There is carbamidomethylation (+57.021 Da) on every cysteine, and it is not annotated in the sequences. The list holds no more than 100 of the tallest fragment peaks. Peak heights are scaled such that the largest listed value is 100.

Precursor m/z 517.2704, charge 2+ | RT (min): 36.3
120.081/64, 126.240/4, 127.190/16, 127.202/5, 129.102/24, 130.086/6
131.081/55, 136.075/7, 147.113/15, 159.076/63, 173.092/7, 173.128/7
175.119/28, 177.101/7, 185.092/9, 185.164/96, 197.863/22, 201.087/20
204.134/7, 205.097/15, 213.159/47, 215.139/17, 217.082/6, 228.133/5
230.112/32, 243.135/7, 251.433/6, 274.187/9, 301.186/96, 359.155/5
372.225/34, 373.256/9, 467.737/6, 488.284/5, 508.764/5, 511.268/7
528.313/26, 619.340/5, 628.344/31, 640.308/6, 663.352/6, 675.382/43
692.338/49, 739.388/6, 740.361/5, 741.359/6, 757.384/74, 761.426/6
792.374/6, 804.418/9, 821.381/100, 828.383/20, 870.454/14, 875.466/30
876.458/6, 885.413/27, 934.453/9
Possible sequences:
* SAAEFGVAPGK: 99%
PTMs: none
Elemental formula: C46H72N12O15
Theoretical neutral mass: 1032.5240 Da
Precursor mass error: +2.2 ppm
Explained intensity: 41%
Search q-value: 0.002
Order not fixed by the main ion series: S1-A2, G6-V7
Fragment assignments:
| m/z | ion |
|---|---|
| 120.081 | F immonium |
| 129.102 | y1-18 |
| 130.086 | y1-17 |
| 131.081 | a2 |
| 147.113 | y1 |
| 159.076 | b2 |
| 204.134 | y2 |
| 228.133 | int GVA |
| 230.112 | b3 |
| 301.186 | y3 |
| 359.155 | b4 |
| 372.225 | y4 |
| 528.313 | y6 |
| 675.382 | y7 |
| 804.418 | y8 |
| 875.466 | y9 |

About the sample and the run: Enzyme: trypsin. Fragmentation used: HCD.